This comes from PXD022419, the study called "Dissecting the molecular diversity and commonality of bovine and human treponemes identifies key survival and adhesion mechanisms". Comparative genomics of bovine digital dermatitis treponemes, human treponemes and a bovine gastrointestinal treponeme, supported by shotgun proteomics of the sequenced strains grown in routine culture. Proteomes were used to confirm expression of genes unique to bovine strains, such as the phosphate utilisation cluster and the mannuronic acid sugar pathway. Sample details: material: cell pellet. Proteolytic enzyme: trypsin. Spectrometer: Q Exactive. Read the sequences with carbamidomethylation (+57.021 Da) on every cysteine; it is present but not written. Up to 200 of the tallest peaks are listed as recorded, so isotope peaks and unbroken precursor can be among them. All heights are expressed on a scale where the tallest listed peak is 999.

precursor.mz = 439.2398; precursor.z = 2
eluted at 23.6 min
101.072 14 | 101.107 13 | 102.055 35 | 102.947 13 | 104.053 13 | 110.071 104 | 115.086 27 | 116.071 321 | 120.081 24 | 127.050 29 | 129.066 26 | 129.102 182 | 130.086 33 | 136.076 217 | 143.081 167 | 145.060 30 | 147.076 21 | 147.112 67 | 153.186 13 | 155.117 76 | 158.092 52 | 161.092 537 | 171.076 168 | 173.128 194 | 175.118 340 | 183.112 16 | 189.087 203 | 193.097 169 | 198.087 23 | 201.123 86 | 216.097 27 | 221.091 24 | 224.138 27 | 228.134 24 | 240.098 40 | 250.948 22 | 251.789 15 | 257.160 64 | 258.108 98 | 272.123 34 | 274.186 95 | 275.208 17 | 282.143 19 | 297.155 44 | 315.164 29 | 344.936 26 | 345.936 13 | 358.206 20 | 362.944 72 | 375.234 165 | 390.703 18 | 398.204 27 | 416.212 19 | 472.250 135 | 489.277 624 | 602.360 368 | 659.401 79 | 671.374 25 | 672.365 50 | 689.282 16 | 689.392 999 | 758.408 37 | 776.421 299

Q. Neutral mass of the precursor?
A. A neutral mass of 876.465 Da follows from (m/z − 1.00728) × 2.

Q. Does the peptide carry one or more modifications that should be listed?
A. None.

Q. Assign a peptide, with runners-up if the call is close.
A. TSSLNTVR (prob. 0.99)

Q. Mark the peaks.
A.
- y1-NH3, 158.092
- a2, 161.092
- b2-H2O, 171.076
- SL-CO internal, 173.128
- y1, 175.118
- SL-H2O internal, 183.112
- b2, 189.087
- NT-H2O internal, 198.087
- SL internal, 201.123
- NT internal, 216.097
- LN internal, 228.134
- y2-NH3, 257.160
- b3-H2O, 258.108
- y2, 274.186
- SLN-H2O internal, 297.155
- SLN internal, 315.164
- y3-NH3, 358.206
- y3, 375.234
- SLNT internal, 416.212
- y4-NH3, 472.250
- y4, 489.277
- y5, 602.360
- y6-NH3, 672.365
- y6, 689.392
- y7-H2O, 758.408
- y7, 776.421

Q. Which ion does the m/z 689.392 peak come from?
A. Assignment for m/z 689.392: y6, i.e. the last 6 residues (SLNTVR), charge 1+.

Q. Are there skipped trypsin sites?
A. No, none.

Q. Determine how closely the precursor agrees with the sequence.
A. The calculated m/z equals 439.2405; accordingly, the error equals -1.6 ppm.